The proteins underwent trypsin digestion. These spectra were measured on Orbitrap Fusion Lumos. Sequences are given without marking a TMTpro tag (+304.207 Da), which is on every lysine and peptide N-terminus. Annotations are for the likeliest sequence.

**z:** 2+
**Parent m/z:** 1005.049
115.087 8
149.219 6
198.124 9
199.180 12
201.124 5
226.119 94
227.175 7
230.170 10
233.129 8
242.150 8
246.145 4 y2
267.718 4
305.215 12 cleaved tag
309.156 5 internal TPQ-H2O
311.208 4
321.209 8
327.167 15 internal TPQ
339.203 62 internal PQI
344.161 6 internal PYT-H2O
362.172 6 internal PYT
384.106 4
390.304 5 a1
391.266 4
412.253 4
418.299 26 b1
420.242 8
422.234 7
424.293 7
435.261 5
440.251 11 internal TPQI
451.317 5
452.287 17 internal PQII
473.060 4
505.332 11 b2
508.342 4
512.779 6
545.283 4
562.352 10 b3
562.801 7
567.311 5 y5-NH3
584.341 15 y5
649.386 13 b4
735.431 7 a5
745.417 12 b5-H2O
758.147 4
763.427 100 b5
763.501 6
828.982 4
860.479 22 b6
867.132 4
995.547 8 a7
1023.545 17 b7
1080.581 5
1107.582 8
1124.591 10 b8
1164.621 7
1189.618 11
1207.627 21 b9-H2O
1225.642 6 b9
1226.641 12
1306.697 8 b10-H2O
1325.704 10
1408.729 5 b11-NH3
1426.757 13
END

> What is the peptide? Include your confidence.
LSGSNPYTTVTPQIIN
Assignment confidence: secure

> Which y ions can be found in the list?
y2 and y5.